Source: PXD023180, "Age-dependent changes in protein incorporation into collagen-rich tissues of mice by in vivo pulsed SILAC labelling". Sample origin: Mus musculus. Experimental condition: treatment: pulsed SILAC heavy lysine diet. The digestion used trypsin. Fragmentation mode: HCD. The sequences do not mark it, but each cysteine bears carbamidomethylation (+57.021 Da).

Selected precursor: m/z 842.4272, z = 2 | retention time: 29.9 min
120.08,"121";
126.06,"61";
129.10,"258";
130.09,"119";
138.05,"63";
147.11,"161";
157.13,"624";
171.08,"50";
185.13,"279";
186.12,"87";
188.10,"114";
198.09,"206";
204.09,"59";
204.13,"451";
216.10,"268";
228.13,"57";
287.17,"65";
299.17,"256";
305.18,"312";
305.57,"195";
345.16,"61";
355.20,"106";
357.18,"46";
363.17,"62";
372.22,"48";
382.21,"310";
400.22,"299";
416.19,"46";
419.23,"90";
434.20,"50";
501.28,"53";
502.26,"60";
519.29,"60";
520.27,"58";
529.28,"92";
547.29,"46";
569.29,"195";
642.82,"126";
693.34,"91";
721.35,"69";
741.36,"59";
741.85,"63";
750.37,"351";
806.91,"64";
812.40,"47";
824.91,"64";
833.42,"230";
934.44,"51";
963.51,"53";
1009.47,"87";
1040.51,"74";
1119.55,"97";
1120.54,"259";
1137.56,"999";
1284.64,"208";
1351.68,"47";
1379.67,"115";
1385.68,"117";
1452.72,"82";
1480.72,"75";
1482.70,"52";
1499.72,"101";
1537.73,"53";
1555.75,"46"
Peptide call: AINTFPYRGGSTNTGK
Certainty: 99%
Calculated monoisotopic mass: 1682.8376 Da
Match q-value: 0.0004
Species: Mus musculus
Observed mass: 1682.840 Da
Order not fixed by the main ion series: Y7-R8, G9-S11
Explained peaks:
mz,ion
147.11,y1
204.13,y2
305.18,y3
419.23,y4
520.27,y5
721.35,y8
1040.51,y10
1137.56,y11
569.29,y11++
1284.64,y12
642.82,y12++
1385.68,y13
693.34,y13++
1499.72,y14
750.37,y14++
806.91,y15++
185.13,b2
299.17,b3
400.22,b4
547.29,b5
963.51,b8
1379.67,b13
1480.72,b14
1537.73,b15
129.10,y1-H2O
130.09,y1-NH3
186.12,y2-H2O
287.17,y3-H2O
502.26,y5-H2O
1119.55,y11-H2O
1120.54,y11-NH3
1482.70,y14-NH3
741.36,y14-H2O++
741.85,y14-NH3++
382.21,b4-H2O
529.28,b5-H2O
157.13,a2
372.22,a4
519.29,a5
1351.68,a13
1452.72,a14
833.42,precursor-H2O++
188.10,int NT-CO
198.09,int NT-H2O
216.10,int NT
228.13,int IN
345.16,int NTF-H2O
363.17,int NTF
120.08,imm(F)